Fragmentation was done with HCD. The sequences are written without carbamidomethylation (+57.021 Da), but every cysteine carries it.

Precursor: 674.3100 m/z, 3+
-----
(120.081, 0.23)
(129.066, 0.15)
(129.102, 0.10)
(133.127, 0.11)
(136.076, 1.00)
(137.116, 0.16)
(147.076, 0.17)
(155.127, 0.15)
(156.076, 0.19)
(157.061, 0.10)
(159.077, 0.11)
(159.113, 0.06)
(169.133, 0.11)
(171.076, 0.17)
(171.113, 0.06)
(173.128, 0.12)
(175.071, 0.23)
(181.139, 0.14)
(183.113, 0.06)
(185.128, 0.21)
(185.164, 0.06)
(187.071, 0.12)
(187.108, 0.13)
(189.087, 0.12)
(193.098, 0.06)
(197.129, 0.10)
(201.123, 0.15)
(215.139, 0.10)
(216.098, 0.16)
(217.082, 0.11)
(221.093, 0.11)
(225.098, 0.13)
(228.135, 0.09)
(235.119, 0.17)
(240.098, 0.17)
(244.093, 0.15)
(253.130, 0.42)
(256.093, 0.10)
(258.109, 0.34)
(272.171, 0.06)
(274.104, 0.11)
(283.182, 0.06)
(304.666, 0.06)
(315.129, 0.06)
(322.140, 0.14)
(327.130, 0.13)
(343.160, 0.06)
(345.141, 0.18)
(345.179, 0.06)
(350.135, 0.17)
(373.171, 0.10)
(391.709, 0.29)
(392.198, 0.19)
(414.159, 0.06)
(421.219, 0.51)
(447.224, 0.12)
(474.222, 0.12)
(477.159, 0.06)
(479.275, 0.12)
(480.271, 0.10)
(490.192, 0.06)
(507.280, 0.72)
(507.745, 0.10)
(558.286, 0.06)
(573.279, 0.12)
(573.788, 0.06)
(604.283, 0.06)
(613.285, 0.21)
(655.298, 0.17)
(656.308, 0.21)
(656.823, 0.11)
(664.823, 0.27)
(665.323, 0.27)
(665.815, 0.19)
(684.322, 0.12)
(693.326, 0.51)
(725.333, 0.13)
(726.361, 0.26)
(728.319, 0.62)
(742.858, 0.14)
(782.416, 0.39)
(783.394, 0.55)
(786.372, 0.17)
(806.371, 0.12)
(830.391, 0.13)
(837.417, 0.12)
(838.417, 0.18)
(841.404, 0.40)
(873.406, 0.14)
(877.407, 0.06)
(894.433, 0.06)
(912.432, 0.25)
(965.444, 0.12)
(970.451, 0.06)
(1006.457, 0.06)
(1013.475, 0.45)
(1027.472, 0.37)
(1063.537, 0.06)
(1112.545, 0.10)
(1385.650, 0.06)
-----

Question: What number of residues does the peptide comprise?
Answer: Residues: 21.

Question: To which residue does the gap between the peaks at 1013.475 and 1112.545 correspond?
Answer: Gap: 99.070 | Match: valine (V) | Residue mass: 99.068

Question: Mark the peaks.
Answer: 156.08 -> y1+; 253.13 -> y2+; 421.22 -> y4+; 558.29 -> y5+; 726.36 -> y7+; 783.39 -> y8+; 392.20 -> y8++; 912.43 -> y9+; 1013.48 -> y10+; 1112.55 -> y11+; 664.82 -> y13++; 1385.65 -> y14+; 693.33 -> y14++; 742.86 -> y15++; 786.37 -> y16++; 873.41 -> y18++; 175.07 -> b2+; 235.12 -> y2-H2O+; 894.43 -> y9-H2O+; 684.32 -> y14-H2O++; 157.06 -> b2-H2O+; 258.11 -> b3-H2O+; 345.14 -> b4-H2O+; 147.08 -> a2+; 256.09 -> int. GTD-H2O; 274.10 -> int. GTD; 345.18 -> int. SVGT; 373.17 -> int. VGTD; 665.32 -> y13++ 13C

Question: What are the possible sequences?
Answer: SSTSSSVGTDVTEGPAHPAPH
Assignment confidence: 0.99